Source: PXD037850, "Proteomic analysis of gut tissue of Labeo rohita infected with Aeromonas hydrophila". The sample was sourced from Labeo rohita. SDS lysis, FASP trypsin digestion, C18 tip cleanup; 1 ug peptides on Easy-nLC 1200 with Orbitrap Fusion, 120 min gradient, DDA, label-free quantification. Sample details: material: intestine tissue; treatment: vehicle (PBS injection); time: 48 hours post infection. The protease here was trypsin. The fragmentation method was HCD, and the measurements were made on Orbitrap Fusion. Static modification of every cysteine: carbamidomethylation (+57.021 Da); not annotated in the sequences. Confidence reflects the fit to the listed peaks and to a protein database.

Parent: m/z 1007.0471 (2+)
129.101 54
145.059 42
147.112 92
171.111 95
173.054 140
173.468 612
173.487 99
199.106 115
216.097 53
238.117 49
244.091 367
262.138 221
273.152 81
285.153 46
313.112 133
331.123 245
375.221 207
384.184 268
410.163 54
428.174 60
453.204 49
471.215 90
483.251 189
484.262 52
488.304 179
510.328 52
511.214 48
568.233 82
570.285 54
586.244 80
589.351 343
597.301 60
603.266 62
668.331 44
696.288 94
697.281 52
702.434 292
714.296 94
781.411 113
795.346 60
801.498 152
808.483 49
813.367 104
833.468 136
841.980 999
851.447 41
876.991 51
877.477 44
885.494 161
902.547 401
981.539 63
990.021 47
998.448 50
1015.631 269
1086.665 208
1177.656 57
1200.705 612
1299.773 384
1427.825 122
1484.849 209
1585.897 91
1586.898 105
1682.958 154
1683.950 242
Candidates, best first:
  DGASPTGQVNAITVLTLLDK - 99%
Modifications: none; Formula: C87H149N23O31; Calculated monoisotopic mass: 2012.0790 Da; Precursor mass error: +0.3 ppm; From protein: Serum deprivation-response-like protein (ROHU_015593, A0A498NNQ1); Residues: 66-85; Organism: Labeo rohita; Order not fixed by the main ion series: D1-G2
Ion assignments: 129.101 [y1-H2O], 145.059 [a2], 147.112 [y1], 171.111 [int(PT-CO)], 173.054 [b2], 199.106 [int(PT)], 216.097 [a3], 244.091 [b3], 262.138 [y2], 285.153 [int(GQV)], 313.112 [b4-H2O], 331.123 [b4], 375.221 [y3], 384.184 [int(PTGQ)], 410.163 [b5-H2O], 428.174 [b5], 483.251 [int(PTGQV)], 488.304 [y4], 511.214 [b6-H2O], 568.233 [b7-H2O], 586.244 [b7], 589.351 [y5], 696.288 [b8-H2O], 697.281 [b8-NH3], 702.434 [y6], 714.296 [b8], 801.498 [y7], 813.367 [b9], 833.468 [y16-NH3^2], 841.980 [y16^2], 876.991 [y17-NH3^2], 885.494 [y17^2], 902.547 [y8], 998.448 [b11], 1015.631 [y9], 1086.665 [y10], 1200.705 [y11], 1299.773 [y12], 1427.825 [y13], 1484.849 [y14], 1585.897 [y15], 1586.898 [y15 13C], 1682.958 [y16], 1683.950 [y16 13C]